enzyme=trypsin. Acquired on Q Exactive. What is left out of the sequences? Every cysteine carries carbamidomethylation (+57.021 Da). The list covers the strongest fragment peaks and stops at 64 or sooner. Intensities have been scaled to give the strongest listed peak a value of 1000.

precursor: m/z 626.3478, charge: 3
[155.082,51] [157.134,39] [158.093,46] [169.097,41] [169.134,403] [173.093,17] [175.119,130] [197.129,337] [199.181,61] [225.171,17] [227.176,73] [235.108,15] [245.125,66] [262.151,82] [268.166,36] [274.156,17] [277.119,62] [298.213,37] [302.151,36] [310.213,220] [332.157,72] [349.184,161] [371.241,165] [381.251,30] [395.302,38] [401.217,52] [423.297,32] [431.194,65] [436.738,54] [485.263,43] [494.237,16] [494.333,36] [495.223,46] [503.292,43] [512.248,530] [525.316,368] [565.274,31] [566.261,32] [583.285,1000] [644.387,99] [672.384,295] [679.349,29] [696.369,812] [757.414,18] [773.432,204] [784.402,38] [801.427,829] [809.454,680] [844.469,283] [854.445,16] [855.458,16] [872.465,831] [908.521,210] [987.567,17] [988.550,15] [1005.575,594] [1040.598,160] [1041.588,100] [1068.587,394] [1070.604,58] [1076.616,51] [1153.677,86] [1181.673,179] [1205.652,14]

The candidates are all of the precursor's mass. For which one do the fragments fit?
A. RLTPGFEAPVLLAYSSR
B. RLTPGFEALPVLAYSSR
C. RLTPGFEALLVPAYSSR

A, RLTPGFEAPVLLAYSSR. b and y ions that find a matching peak: 22 for A, 18 for B and 16 for C.

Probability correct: 99%
Fragment assignments: y1 175.119; y2 262.151; y3 349.184; y4 512.248; y5 583.285; y6 696.369; y7 809.454; y8 908.521; y9 1005.575; y9(2+) 503.292; y10 1076.616; y11 1205.652; b3 371.241; b5 525.316; b6 672.384; b7 801.427; b7(2+) 401.217; b8 872.465; b8(2+) 436.738; b9(2+) 485.263; b10 1068.587; b11 1181.673; y1-NH3 158.093; y2-NH3 245.125; y3-NH3 332.157; y4-H2O 494.237; y4-NH3 495.223; y5-H2O 565.274; y5-NH3 566.261; y6-NH3 679.349; y9-H2O 987.567; y9-NH3 988.550; b7-NH3 784.402; a6 644.387; a7 773.432; a8 844.469; a10 1040.598; a11 1153.677; PG internal 155.082; AP internal 169.097; PV-CO internal 169.134; PV internal 197.129; LL-CO internal 199.181; LL internal 227.176; AY internal 235.108; APV internal 268.166; FE internal 277.119; LLA internal 298.213; PGF internal 302.151; PVL internal 310.213; APVL internal 381.251; PVLL internal 423.297; PGFE internal 431.194; PVLLA internal 494.333